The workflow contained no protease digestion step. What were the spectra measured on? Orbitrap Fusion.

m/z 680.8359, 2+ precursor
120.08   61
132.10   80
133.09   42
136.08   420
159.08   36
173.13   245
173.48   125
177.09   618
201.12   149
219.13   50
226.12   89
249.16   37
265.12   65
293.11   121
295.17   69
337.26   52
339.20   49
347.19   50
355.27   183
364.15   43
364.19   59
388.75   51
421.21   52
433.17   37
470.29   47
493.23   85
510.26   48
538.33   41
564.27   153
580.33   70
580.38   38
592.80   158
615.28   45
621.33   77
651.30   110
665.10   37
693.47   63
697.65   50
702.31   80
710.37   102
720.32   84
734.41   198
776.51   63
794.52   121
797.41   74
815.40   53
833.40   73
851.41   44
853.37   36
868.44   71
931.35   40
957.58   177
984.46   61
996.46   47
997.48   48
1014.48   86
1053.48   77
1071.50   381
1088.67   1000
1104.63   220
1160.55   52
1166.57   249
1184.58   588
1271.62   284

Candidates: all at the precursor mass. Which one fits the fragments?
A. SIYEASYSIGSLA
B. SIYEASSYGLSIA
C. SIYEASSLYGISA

Candidate C: SIYEASSLYGISA. b and y ions that find a matching peak: 14 for A, 12 for B and 18 for C.

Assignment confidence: secure, 99%
Explained peaks:
mz,ion
136.08,Imm-Y
159.08,y2-H2O+
173.13,a2+
177.09,y2+
201.12,b2+
265.12,int YE-CO
293.11,int YE
347.19,y4+
364.15,int YEA
364.19,b3+
421.21,int SLYG
493.23,b4+
510.26,y5+
564.27,b5+
651.30,b6+
710.37,y7+
720.32,b7-H2O+
797.41,y8+
833.40,b8-H2O+
851.41,b8+
868.44,y9+
997.48,y10+
1014.48,b9+
1053.48,b10-H2O+
1071.50,b10+
1160.55,y11+
1166.57,b11-H2O+
1184.58,b11+
1271.62,b12+